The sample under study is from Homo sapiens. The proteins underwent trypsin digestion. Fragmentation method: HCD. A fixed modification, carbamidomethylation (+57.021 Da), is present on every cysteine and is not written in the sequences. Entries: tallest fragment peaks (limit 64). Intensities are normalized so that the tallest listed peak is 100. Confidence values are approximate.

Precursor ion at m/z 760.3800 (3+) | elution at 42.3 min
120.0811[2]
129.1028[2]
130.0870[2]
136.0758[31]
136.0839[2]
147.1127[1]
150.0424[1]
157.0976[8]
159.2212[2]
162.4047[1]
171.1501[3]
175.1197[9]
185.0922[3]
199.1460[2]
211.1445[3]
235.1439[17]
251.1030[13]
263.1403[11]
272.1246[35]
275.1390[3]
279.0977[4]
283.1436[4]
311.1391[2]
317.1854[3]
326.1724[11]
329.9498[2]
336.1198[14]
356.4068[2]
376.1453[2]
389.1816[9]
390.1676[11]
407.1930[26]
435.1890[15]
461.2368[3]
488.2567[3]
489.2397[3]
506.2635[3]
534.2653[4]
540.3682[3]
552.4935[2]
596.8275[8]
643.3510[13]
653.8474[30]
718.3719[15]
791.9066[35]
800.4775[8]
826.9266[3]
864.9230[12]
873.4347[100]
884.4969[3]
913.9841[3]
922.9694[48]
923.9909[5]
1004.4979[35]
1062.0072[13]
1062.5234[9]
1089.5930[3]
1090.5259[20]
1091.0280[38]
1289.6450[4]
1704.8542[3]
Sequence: VGDYVYFENSSSNPYLIRR
P(correct): 90%
Chemical formula: C103H151N27O32
Precursor error: +7.2 ppm
Intensity explained: 82%
Backbone bonds with an ion: 10 of 18
Measured neutral mass: 2278.118 Da
Order not shown by the fragments: S10-R18
Peak annotations: y1 +R = 175.1197, y10^2 = 596.8275, y11^2 +N = 653.8474, y12^2 +E = 718.3719, y13^2 +F = 791.9066, y14^2 +Y = 873.4347, y15^2 +V = 922.9694, y16^2 +Y = 1004.4979, y17^2 +D = 1062.0072, y18^2 +G = 1090.5259, b2 +VG = 157.0976, b3 +D = 272.1246, b4 +Y = 435.1890, y4-17 = 540.3682, y6-17 = 800.4775, y14-17^2 = 864.9230, a2 = 129.1028, a4 = 407.1930, int(YV-28) = 235.1439, int(DY-28) = 251.1030, int(YV) = 263.1403, int(DY) = 279.0977, int(YF-28) = 283.1436, int(YF) = 311.1391, int(GDY) = 336.1198, int(NSSS) = 376.1453, imm. F = 120.0811, imm. Y = 136.0758, y18^2 isotope = 1091.0280